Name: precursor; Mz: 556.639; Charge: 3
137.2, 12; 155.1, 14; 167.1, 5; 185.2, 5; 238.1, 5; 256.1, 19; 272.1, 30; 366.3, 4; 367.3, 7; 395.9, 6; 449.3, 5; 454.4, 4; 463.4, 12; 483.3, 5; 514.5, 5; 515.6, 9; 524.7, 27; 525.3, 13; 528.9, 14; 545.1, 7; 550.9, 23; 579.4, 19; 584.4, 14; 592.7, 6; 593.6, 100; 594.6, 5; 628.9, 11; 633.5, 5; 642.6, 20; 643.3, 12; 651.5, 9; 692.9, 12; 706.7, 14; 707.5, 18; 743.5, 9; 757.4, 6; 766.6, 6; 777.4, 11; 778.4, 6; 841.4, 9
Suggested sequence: R(+10)R(+10)PLHSSAMEVQTK(+8) (confidence 99%)
Formula: C50[13C]18H118N14[15N]10O21S
Share of listed intensity explained: 59%
Source protein: Transcription factor 4 (TCF4, P15884)
Protein positions: 158-171
Taxon: Homo sapiens
Measured neutral mass: 1666.895 Da
Annotation:
137.2, 12 <y1-H2O>; 155.1, 14 <y1>; 167.1, 5 <b2(2+)>; 185.2, 5 <none>; 238.1, 5 <y2-H2O>; 256.1, 19 <y2>; 272.1, 30 <b4(2+)>; 366.3, 4 <y3-H2O>; 367.3, 7 <y3-NH3>; 395.9, 6 <none>; 449.3, 5 <none>; 454.4, 4 <b8-H2O(2+)>; 463.4, 12 <b8(2+)>; 483.3, 5 <y4>; 514.5, 5 <none>; 515.6, 9 <none>; 524.7, 27 <none>; 525.3, 13 <b4-H2O>; 528.9, 14 <b9(2+)>; 545.1, 7 <none>; 550.9, 23 <p-H2O(3+)>; 579.4, 19 <none>; 584.4, 14 <b10-H2O(2+)>; 592.7, 6 <none>; 593.6, 100 <b10(2+)>; 594.6, 5 <none>; 628.9, 11 <none>; 633.5, 5 <none>; 642.6, 20 <none>; 643.3, 12 <b11(2+)>; 651.5, 9 <none>; 692.9, 12 <none>; 706.7, 14 <none>; 707.5, 18 <none>; 743.5, 9 <y6>; 757.4, 6 <b13(2+)>; 766.6, 6 <none>; 777.4, 11 <none>; 778.4, 6 <none>; 841.4, 9 <none>

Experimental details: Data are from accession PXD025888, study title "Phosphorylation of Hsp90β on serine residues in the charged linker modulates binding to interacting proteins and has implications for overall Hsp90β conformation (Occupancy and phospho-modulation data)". organism=Homo sapiens. Spectra were acquired on Orbitrap Fusion. Fragment m/z values are accurate only to about 0.5.